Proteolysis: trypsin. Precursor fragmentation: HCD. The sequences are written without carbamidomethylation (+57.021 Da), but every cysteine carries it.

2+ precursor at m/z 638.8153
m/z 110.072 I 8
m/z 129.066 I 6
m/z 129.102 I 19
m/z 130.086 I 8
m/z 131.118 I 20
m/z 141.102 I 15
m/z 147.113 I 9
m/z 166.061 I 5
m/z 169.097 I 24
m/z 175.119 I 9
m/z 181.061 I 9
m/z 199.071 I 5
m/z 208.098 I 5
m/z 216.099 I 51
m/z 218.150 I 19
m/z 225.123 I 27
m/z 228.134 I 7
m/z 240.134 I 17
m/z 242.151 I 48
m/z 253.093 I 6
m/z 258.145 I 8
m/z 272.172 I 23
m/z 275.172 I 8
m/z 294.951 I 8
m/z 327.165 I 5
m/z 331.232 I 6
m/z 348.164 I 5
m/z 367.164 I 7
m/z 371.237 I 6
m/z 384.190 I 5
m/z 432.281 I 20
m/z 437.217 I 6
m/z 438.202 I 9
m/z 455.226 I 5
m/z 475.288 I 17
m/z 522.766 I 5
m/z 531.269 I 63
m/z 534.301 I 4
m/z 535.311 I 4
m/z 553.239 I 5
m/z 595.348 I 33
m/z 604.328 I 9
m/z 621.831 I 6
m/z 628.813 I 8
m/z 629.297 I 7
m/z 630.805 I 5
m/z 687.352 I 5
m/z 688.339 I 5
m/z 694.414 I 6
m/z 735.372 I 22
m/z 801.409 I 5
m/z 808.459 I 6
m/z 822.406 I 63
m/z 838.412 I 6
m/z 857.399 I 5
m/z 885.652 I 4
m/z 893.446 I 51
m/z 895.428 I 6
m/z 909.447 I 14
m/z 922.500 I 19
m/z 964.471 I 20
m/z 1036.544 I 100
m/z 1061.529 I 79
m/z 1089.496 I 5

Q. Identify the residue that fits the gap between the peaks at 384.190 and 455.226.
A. Taking the difference yields 71.036, in agreement with alanine (A), residue mass 71.037.

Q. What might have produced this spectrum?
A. TNPAASMESIQK
Est. probability: 0.99

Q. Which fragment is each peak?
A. y1-H2O (129.102) | y1-NH3 (130.086) | int. PA-CO (141.102) | y1 (147.113) | int. PA (169.097) | b2-NH3 (199.071) | b2 (216.099) | int. PAA (240.134) | int. IQ (242.151) | y2-NH3 (258.145) | y2 (275.172) | int. PAAS (327.165) | b4-NH3 (367.164) | b4 (384.190) | b5-H2O (437.217) | b5-NH3 (438.202) | b5 (455.226) | y4 (475.288) | y10^2 (531.269) | y5 (604.328) | y6 (735.372) | y7 (822.406) | y8 (893.446) | y9 (964.471) | y10 (1061.529)

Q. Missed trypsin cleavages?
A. Zero.

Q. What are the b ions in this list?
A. b2, b4 and b5.